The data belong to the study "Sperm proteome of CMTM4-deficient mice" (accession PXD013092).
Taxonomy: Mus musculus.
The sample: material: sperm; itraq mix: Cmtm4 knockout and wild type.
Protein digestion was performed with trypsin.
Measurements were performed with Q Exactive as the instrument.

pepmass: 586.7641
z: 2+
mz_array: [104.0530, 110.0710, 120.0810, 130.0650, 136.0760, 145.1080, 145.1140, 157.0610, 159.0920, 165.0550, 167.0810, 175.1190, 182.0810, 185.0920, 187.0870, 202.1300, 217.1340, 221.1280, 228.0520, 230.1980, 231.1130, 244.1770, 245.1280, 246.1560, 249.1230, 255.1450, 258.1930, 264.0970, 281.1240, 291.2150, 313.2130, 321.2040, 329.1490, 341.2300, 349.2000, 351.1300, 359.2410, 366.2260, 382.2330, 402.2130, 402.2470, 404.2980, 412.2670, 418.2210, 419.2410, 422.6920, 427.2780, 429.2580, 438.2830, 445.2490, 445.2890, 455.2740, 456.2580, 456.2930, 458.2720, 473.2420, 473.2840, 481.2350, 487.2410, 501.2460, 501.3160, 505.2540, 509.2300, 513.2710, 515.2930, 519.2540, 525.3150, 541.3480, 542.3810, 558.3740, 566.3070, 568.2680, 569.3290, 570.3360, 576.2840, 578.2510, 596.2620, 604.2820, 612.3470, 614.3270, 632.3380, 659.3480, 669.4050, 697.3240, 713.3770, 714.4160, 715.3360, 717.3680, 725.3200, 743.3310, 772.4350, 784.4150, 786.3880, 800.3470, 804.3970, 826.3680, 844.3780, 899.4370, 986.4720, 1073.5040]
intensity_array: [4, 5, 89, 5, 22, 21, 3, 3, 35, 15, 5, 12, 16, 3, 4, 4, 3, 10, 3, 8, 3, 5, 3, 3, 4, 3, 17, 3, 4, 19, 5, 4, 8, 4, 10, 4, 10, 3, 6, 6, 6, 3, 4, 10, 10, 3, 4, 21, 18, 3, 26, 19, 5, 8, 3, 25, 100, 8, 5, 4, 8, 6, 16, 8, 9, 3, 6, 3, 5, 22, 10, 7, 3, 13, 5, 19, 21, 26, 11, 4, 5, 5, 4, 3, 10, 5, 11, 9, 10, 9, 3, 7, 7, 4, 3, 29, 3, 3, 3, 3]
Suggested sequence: (+144.10)-GFC(+57.02)SFTFY
Confidence: 99%
PTMs: an iTRAQ 4-plex tag on the N-terminus and carbamidomethylation on C3 | Chemical formula: C54[13C]3H73N10[15N]O14S | Theoretical neutral mass: 1171.5130 Da | Error: +0.5 ppm | Backbone bonds with an ion: 7 of 7 | Observed mass: 1171.514 Da | Residues whose order the peaks leave open: none
Identified fragments: immonium F 120.0810; immonium Y 136.0760; tag ion 145.1080; y1 182.0810; b1 202.1300; a2 321.2040; y2 329.1490; b2 349.2000; a3 481.2350; b3 509.2300; a4 568.2680; prec-NH3^2 578.2510; b4 596.2620; a5 715.3360; b5-H2O 725.3200; b5 743.3310; b6-H2O 826.3680; b6 844.3780